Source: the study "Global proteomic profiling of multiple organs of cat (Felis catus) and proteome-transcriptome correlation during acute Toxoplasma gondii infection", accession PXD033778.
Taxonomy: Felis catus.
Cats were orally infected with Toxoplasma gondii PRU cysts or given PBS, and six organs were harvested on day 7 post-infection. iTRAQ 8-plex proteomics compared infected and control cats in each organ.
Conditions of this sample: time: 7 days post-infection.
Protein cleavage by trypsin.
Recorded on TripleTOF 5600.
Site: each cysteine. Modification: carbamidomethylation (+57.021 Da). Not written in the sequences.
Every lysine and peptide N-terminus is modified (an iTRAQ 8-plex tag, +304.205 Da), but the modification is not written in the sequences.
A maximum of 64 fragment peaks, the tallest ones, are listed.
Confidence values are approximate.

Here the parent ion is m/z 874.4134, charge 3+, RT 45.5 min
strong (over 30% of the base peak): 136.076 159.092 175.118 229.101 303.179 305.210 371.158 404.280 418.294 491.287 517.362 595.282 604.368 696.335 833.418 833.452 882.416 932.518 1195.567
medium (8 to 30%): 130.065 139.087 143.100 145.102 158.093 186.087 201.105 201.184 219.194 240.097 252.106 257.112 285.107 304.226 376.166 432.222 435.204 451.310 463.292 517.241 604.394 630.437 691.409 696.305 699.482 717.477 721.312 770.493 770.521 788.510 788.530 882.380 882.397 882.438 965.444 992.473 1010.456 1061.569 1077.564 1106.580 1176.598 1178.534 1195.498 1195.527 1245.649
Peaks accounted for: 491.287 [b1] | 136.076 [imm(Y)] | 833.452 [b4] | 696.335 [y5] | 303.179 [y2] | 604.368 [b2] | 882.416 [y6] | 175.118 [y1] | 1195.567 [y9] | 159.092 [imm(W)] | 595.282 [y4] | 932.518 [b5] | 1010.456 [y7] | 432.222 [y3] | 463.292 [a1] | 158.093 [y1-NH3] | 1178.534 [y9-NH3] | 186.087 [GQ internal] | 1176.598 [b7] | 1061.569 [b6] | 992.473 [y7-H2O]
Putative peptide: WINDVEDSYGQQWTYEQR
Reliability: secure
Formula: C110[13C]7H165N30[15N]O38
Error: +1.8 ppm
Bonds covered: 14 of 17
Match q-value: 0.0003
Protein's organism: Felis catus
Precursor neutral mass: 2620.218 Da